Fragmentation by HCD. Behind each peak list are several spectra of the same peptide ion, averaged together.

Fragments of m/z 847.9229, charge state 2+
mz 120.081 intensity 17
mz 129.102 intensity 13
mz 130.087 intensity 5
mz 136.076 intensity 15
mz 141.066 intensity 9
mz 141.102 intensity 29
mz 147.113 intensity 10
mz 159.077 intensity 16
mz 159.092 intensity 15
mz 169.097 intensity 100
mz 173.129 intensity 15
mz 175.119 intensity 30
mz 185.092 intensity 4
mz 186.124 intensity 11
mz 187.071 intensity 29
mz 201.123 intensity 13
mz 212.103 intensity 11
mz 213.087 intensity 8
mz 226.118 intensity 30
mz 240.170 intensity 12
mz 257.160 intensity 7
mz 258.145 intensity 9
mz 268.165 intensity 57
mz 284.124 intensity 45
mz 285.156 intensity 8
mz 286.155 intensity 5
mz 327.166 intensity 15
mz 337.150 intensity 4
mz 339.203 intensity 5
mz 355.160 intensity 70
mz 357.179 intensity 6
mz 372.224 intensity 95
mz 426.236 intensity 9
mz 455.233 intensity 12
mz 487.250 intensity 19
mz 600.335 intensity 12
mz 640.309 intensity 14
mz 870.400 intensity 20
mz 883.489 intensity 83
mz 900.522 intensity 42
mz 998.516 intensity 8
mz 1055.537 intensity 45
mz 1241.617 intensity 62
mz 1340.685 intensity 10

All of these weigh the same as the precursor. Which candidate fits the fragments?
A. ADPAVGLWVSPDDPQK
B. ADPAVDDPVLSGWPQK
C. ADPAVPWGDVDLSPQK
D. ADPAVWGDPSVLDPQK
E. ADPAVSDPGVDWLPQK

D - ADPAVWGDPSVLDPQK. The counts of b and y ions that match are 8 for A, 7 for B, 7 for C, 13 for D and 7 for E.

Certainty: 0.99
Identified fragments: y(1) +K (147.113); y(3) +PQ (372.224); y(4) +D (487.250); y(5) +L (600.335); y(8) +PSV (883.489); y(9) +D (998.516); y(10) +G (1055.537); y(11) +W (1241.617); y(12) +V (1340.685); b(2) +AD (187.071); b(3) +P (284.124); b(4) +A (355.160); b(6) +VW (640.309); y(1)-H2O (129.102); y(1)-NH3 (130.087); y(2)-H2O (257.160); y(2)-NH3 (258.145); b(4)-H2O (337.150); a(2) (159.077); a(4) (327.166); internal PA-CO (141.102); internal PA (169.097); internal PS (185.092); internal DP (213.087); internal PQ (226.118); internal PAV (268.165); internal VW (286.155); Imm-W (159.092)